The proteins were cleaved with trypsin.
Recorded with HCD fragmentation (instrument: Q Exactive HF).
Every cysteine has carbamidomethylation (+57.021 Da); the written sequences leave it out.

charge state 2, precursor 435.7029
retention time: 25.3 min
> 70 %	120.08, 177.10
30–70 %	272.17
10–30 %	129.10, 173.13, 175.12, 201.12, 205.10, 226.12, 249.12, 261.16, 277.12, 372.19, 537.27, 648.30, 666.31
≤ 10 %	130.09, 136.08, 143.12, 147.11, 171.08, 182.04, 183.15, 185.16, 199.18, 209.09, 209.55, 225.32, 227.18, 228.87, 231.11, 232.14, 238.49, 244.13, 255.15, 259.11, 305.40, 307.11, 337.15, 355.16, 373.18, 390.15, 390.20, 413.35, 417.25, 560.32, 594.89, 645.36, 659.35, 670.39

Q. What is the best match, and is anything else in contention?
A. GFEFENK (98%)

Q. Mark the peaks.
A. {"120.08": "Imm-F", "129.10": "y1-18", "130.09": "y1-17", "147.11": "y1", "177.10": "a2", "205.10": "b2", "244.13": "y2-17", "249.12": "FE-28 internal", "259.11": "FE-18 internal", "261.16": "y2", "277.12": "FE internal", "372.19": "y3-18", "390.20": "y3", "537.27": "y4", "648.30": "y5-18", "666.31": "y5"}

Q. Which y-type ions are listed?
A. y1, y2, y3, y4 and y5.

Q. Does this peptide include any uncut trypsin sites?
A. No missed sites.